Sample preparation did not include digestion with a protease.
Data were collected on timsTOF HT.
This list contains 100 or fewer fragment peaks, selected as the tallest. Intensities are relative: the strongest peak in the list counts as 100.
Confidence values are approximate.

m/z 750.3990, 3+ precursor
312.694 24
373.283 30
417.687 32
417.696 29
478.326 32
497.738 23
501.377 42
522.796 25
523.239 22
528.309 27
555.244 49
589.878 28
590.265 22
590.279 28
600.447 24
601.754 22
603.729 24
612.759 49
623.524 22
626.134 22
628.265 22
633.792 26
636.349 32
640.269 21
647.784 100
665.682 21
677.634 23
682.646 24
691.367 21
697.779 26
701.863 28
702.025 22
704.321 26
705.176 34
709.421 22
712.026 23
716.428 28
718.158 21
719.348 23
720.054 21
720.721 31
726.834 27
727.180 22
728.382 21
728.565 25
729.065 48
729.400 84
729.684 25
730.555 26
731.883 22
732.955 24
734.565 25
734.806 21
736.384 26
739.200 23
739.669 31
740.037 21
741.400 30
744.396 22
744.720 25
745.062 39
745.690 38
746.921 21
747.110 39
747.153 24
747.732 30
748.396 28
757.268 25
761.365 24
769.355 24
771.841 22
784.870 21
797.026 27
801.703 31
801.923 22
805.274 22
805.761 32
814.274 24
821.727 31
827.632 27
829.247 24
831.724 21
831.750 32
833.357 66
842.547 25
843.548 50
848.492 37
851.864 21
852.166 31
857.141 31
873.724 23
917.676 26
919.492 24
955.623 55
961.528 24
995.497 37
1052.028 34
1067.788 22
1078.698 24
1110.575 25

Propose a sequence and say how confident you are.
M[Oxidation]RASQQDFENALNQVKLLK
Assignment confidence: 0.99

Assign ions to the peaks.
373.283 [y3] | 501.377 [y4] | 600.447 [y5] | 842.547 [y7] | 955.623 [y8] | 478.326 [y8^2] | 590.265 [b5] | 833.357 [b7] | 555.244 [b9^2] | 647.784 [b11^2] | 704.321 [b12^2] | 995.497 [b17^2] | 1052.028 [b18^2] | 729.065 [precursor-CH4SO^3] | 744.396 [precursor-H2O^3] | 744.720 [precursor-NH3^3] | 729.400 [precursor-CH4SO^3 13C]

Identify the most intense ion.
m/z 647.784 is assigned as b11^2, that is, the first 11 residues (MRASQQDFENA), charge 2+.

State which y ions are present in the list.
y3, y4, y5, y7 and y8.

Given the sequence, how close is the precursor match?
The expected m/z is 750.3951, making the error +5.2 ppm.

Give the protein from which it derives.
Enoyl-CoA delta isomerase 2 (Eci2, Q9WUR2), residues 34 to 52.